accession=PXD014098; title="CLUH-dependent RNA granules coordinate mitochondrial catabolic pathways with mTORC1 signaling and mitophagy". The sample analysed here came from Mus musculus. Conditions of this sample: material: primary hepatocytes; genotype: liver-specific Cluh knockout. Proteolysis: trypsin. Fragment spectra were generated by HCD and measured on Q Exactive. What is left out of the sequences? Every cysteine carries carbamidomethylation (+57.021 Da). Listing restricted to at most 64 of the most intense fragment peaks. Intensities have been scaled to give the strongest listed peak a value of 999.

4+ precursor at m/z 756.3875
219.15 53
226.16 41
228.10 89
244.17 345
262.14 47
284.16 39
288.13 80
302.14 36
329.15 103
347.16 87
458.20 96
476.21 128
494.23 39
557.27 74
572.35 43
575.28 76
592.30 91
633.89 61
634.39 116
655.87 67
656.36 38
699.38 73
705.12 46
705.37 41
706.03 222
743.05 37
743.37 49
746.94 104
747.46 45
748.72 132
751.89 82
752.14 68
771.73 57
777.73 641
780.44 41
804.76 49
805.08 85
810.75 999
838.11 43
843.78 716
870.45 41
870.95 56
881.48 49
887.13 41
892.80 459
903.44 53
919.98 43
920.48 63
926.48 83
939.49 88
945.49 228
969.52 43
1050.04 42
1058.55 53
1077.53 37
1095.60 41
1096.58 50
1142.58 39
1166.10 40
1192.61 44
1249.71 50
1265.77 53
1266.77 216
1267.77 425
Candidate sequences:
- STGTFVVSQPLNYRGGARVEPVDASGTEK [90%]
Elemental formula: C130H208N38O45
Theoretical neutral mass: 3021.5156 Da
Share of listed intensity explained: 60%
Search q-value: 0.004
Protein match: 4-trimethylaminobutyraldehyde dehydrogenase (Aldh9a1, Q9JLJ2)
Protein positions: 2-30
Protein's organism: Mus musculus
Residues the ladder does not order: S1-T2, P10-E20, P21-D23, A24-K29
Fragment matches:
b(3)-H2O	228.10
y(6)-NH3 2+	288.13
b(4)-H2O	329.15
b(4)	347.16
b(5)-H2O	476.21
b(5)	494.23
y(11)-H2O 2+	557.27
b(6)-H2O	575.28
y(6)	592.30
y(20) 3+	706.03
y(21) 3+	748.72
precursor-H2O 4+	751.89
precursor-NH3 4+	752.14
y(22) 3+	777.73
y(23) 3+	810.75
y(24) 3+	843.78
y(25) 3+	892.80
y(9)	903.44
y(26) 3+	926.48
y(27) 3+	945.49
y(20)-NH3 2+	1050.04
y(20) 2+	1058.55
y(22) 2+	1166.10